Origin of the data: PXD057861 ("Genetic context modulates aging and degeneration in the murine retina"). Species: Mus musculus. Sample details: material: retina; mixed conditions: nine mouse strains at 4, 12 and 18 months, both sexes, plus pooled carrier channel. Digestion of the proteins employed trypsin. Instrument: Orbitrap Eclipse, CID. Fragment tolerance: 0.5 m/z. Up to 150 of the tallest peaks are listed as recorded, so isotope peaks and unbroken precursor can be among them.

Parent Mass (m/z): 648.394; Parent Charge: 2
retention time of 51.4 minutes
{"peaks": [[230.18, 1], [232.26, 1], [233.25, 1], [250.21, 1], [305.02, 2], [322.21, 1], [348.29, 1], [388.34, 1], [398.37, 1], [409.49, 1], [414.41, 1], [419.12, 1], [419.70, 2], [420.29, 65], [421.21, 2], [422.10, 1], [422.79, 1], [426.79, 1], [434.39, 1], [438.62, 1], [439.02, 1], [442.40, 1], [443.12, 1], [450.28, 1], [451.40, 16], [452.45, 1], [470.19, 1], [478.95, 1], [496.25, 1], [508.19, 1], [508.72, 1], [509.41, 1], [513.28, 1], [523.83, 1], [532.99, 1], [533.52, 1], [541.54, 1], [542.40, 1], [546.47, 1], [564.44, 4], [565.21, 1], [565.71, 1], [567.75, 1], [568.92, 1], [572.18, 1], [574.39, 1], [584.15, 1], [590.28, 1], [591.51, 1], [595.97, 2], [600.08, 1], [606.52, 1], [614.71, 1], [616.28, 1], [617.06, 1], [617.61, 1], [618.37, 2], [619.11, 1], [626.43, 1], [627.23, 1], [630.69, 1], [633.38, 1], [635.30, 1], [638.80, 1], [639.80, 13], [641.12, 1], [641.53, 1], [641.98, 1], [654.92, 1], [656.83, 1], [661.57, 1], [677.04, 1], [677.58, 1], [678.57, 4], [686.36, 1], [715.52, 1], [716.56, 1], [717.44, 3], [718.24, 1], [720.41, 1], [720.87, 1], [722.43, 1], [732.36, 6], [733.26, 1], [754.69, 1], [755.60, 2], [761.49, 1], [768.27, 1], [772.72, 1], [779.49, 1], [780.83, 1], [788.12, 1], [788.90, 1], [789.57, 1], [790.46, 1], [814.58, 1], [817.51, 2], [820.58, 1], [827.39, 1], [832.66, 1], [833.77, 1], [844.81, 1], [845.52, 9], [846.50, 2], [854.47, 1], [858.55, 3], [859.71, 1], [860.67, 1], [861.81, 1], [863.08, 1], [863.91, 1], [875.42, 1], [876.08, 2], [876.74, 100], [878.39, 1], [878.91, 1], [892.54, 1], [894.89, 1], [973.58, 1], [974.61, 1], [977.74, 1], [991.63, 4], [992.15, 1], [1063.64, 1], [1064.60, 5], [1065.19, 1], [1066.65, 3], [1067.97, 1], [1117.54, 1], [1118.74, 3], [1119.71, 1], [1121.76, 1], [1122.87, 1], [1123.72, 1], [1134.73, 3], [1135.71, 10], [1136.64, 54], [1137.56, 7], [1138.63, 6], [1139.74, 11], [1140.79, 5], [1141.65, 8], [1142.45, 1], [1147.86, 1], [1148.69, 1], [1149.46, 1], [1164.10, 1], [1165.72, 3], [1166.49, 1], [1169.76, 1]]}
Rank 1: [+304.2071]-DSGAPIK[+304.2071]
Confidence: good
Theoretical neutral mass: 1294.7742 Da
Share of listed intensity explained: 51%
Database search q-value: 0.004
Protein: ATP synthase F(1) complex catalytic subunit beta, mitochondrial (Atp5f1b, P56480)
Protein's organism: Mus musculus
Cleavage: one end was not made by the enzyme
Residues the ladder does not order: S2-P5
Assignments: [(451.40, "y1"), (564.44, "y2"), (876.74, "y6"), (420.29, "b1"), (732.36, "b5"), (845.52, "b6"), (858.55, "y6-H2O"), (421.21, "b1 iso1"), (452.45, "y1 iso1"), (733.26, "b5 iso1"), (846.50, "b6 iso1"), (859.71, "y6-H2O iso1")]